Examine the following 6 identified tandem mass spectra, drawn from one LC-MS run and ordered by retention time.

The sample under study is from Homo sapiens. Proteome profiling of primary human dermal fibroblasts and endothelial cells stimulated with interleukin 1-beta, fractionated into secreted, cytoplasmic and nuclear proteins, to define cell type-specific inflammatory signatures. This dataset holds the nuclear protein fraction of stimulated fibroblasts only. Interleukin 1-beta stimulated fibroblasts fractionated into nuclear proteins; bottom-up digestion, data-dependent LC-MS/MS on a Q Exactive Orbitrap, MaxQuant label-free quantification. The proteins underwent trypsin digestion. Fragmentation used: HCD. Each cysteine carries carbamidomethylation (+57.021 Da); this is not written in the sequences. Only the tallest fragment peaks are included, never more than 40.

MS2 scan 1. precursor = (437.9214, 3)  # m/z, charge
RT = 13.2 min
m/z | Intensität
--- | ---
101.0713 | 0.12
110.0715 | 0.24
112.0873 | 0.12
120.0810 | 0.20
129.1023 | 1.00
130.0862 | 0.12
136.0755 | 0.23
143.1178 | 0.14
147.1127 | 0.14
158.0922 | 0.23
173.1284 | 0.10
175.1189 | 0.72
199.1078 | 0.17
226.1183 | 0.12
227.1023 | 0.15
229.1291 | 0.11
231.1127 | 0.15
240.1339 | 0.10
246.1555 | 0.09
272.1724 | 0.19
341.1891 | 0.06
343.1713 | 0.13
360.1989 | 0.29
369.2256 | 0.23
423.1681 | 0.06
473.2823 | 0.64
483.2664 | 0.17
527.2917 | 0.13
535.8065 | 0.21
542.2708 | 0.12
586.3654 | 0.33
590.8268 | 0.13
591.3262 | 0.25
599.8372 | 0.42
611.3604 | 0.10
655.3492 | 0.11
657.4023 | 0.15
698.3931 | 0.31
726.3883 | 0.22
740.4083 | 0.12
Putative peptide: IQREQALLNAR [99%]
Bond coverage: 9 of 10
Protein: Activating signal cointegrator 1 complex subunit 3 (ASCC3, Q8N3C0)
Residues: 374-384
Taxon: Homo sapiens
Observed mass: 1310.742 Da
Identified fragments:
175.1189,y1
246.1555,y2
360.1989,y3
473.2823,y4
586.3654,y5
657.4023,y6
535.8065,y9^2
599.8372,y10^2
527.2917,b4
655.3492,b5
726.3883,b6
158.0922,y1-17
229.1291,y2-17
343.1713,y3-17
590.8268,y10-18^2
591.3262,y10-17^2
698.3931,a6
542.2708,int QREQ
101.0713,Q immonium
112.0873,R-17 immonium

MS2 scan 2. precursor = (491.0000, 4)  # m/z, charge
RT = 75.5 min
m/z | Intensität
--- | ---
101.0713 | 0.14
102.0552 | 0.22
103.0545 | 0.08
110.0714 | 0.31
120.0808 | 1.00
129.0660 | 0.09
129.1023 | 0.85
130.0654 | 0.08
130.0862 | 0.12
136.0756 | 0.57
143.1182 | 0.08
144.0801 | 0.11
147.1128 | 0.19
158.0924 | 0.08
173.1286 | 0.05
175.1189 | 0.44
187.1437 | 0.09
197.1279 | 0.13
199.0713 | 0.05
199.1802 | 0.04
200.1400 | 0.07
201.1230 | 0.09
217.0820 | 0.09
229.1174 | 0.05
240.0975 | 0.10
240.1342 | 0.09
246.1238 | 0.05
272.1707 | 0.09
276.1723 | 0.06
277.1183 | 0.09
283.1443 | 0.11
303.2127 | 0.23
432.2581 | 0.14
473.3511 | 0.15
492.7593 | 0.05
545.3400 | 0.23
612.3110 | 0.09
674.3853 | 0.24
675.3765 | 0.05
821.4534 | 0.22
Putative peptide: FKVESEQQYFEIEKR picked at isotope +1 [85%]
Bond coverage: 8 of 14
Protein: Nucleoprotein TPR (TPR, P12270)
Residues: 46-60
Taxon: Homo sapiens
Observed mass: 1959.971 Da (M+1 peak)
Identified fragments:
175.1189,y1
303.2127,y2
432.2581,y3
545.3400,y4
674.3853,y5
821.4534,y6
492.7593,y7^2
276.1723,b2
158.0924,y1-17
612.3110,y9-17^2
199.0713,int ES-18
201.1230,int VE-28
217.0820,int ES
229.1174,int VE
277.1183,int FE
101.0713,Q immonium
102.0552,E immonium
120.0808,F immonium
136.0756,Y immonium

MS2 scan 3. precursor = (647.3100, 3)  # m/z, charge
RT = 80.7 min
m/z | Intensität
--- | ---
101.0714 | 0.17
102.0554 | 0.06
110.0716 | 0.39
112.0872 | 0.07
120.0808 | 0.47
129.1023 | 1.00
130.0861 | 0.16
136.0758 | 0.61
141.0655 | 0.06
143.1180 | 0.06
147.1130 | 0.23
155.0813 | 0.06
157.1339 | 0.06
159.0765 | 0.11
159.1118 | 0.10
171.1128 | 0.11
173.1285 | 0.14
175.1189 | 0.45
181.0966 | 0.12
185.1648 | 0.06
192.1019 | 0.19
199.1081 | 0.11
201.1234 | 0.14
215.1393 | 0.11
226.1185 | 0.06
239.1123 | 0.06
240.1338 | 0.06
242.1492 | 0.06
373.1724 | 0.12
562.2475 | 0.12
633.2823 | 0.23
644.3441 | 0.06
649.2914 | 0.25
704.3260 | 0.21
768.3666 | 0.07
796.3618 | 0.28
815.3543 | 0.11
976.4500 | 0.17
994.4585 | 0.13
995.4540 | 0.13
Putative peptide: FSREEFPTLQAAGDQDK picked at isotope +1 [85%]
Bond coverage: 7 of 16
Protein: Protein PRRC2A (PRRC2A, P48634)
Residues: 165-181
Taxon: Homo sapiens
Observed mass: 1938.908 Da (M+1 peak)
Identified fragments:
147.1130,y1
562.2475,y5
633.2823,y6
704.3260,y7
649.2914,b5
796.3618,b6
994.4585,b8
129.1023,y1-18
130.0861,y1-17
373.1724,y3-17
815.3543,y8-17
976.4500,b8-18
768.3666,a6
101.0714,Q immonium
102.0554,E immonium
112.0872,R-17 immonium
120.0808,F immonium
995.4540,b8 13C

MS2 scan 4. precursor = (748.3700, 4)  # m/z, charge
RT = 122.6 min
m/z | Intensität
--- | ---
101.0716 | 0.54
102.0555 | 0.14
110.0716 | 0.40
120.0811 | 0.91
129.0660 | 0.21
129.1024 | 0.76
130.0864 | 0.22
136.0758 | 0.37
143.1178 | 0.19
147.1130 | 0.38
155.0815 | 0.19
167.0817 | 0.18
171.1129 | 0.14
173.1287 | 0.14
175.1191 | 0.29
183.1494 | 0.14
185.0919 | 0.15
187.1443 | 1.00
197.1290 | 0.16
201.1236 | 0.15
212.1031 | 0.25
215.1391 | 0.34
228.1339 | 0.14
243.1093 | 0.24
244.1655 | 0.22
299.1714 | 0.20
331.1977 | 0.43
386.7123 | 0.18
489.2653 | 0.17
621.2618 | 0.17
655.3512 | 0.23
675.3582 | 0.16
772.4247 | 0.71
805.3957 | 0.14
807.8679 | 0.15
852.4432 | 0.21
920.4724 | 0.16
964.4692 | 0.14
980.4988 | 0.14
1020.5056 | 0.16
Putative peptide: EGPAHEPKFQYCVAVGAQTFPSVSAPSK picked at isotope +1 [90%]
Bond coverage: 7 of 27
Protein: Double-stranded RNA-specific adenosine deaminase (ADAR, P55265)
Residues: 638-665
Taxon: Homo sapiens
Observed mass: 2989.451 Da (M+1 peak)
Identified fragments:
147.1130,y1
331.1977,y3
489.2653,y5
675.3582,y7
772.4247,y8
386.7123,y8^2
621.2618,b6
807.8679,b14^2
129.1024,y1-18
130.0864,y1-17
102.0555,a1
228.1339,int AVG
299.1714,int AVGA
101.0716,Q immonium
110.0716,H immonium
120.0811,F immonium
136.0758,Y immonium

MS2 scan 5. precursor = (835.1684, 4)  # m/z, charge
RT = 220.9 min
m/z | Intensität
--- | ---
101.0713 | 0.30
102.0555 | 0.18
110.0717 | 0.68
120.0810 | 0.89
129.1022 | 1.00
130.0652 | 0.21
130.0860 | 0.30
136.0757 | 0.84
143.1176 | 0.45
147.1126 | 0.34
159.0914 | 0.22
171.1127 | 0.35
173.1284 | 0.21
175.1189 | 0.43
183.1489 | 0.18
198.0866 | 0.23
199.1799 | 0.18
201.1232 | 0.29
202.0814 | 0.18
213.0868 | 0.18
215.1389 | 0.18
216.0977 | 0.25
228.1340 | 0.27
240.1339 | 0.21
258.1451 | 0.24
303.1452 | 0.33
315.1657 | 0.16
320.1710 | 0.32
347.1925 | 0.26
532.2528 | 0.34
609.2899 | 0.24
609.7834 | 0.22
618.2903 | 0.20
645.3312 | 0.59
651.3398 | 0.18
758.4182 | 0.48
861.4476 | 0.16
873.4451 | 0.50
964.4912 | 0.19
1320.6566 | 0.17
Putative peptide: YRPDLIDM[Oxidation]NTVAVQSNLANLEHAFYVAEK [90%]
Bond coverage: 10 of 28
Protein: Dystonin (DST, Q03001)
Residues: 193-221
Taxon: Homo sapiens
Observed mass: 3336.644 Da
Identified fragments:
147.1126,y1
347.1925,y3
964.4912,y8
1320.6566,y11
320.1710,b2
532.2528,b4
645.3312,b5
758.4182,b6
873.4451,b7
618.2903,b10^2
129.1022,y1-18
130.0860,y1-17
258.1451,y2-18
303.1452,b2-17
609.2899,b10-18^2
143.1176,int VA-28
171.1127,int VA
173.1284,int TV-28
198.0866,int NT-18
201.1232,int TV
202.0814,int SN
213.0868,int PD
216.0977,int NT
228.1340,int VQ
315.1657,int NTV
101.0713,Q immonium
102.0555,E immonium
110.0717,H immonium
120.0810,F immonium
136.0757,Y immonium

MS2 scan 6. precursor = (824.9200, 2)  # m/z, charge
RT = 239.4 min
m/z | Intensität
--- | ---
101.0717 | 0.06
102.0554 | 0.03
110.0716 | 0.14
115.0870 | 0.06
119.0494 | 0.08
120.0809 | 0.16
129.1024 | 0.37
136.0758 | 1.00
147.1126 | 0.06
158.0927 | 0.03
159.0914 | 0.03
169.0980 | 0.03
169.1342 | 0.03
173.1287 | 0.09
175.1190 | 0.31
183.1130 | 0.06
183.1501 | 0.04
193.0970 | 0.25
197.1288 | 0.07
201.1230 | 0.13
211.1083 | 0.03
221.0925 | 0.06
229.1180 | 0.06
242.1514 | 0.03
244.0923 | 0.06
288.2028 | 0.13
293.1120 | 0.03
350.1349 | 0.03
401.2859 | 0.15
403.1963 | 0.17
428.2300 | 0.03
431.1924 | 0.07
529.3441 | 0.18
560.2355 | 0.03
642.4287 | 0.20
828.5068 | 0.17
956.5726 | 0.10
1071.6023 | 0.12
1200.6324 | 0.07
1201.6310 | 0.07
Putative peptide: Q[Deamidated]VGYEDQWLQLLR [99%]
Bond coverage: 10 of 12
Protein: Multifunctional procollagen lysine hydroxylase and glycosyltransferase LH3 (PLOD3, O60568)
Residues: 616-628
Taxon: Homo sapiens
Observed mass: 1647.825 Da
Identified fragments:
175.1190,y1
288.2028,y2
401.2859,y3
529.3441,y4
642.4287,y5
828.5068,y6
956.5726,y7
1071.6023,y8
1200.6324,y9
229.1180,b2
158.0927,y1-17
211.1083,b2-18
431.1924,b4-18
560.2355,b5-18
102.0554,a1
201.1230,a2
193.0970,int GY-28
221.0925,int GY
242.1514,int LQ
244.0923,int DQ
293.1120,int YE
350.1349,int GYE
428.2300,int QWL
101.0717,Q immonium
136.0758,Y immonium
159.0914,W immonium
1201.6310,y9 13C